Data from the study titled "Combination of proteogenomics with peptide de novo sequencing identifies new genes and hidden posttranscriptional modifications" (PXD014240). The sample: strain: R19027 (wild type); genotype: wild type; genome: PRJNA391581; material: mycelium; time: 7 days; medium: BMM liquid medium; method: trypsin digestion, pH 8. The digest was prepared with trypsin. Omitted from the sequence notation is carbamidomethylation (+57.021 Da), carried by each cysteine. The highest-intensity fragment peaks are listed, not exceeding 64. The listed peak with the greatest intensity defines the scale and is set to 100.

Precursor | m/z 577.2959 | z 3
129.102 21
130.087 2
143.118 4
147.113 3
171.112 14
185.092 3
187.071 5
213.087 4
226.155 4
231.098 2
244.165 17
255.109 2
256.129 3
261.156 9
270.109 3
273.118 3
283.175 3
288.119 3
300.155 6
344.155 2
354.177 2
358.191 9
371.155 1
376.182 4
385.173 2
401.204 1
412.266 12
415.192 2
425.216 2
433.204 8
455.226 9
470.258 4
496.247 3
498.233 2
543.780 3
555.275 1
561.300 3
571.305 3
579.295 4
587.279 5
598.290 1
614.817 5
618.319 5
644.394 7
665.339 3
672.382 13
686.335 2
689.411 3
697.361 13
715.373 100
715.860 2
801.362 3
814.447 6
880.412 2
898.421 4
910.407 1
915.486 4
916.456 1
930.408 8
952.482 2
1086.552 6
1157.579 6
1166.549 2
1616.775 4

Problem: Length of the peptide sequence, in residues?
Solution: Peptide length = 15 residues.

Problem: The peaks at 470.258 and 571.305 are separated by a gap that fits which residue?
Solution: Peak-to-peak difference 101.047; matches threonine (T), residue mass 101.048.

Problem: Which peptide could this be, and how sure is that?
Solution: RALAPYKEDDTPEPK, probability 99%

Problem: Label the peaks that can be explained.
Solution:
  129.10 y1-H2O
  130.09 y1-NH3
  147.11 y1
  226.16 y2-H2O
  244.17 y2
  412.27 b4
  470.26 y4
  571.31 y5
  672.38 b6
  686.34 y6
  801.36 y7
  930.41 y8

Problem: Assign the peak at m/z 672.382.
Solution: Peak m/z 672.382 -> b6: the first 6 residues (RALAPY), charge 1+.

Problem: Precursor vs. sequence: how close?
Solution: The theoretical m/z is 577.2967, which gives an error of -1.4 ppm.

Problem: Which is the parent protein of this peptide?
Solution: Chitin synthase (SMACR_03109, A0A8S8ZZ70), residues 819 to 833.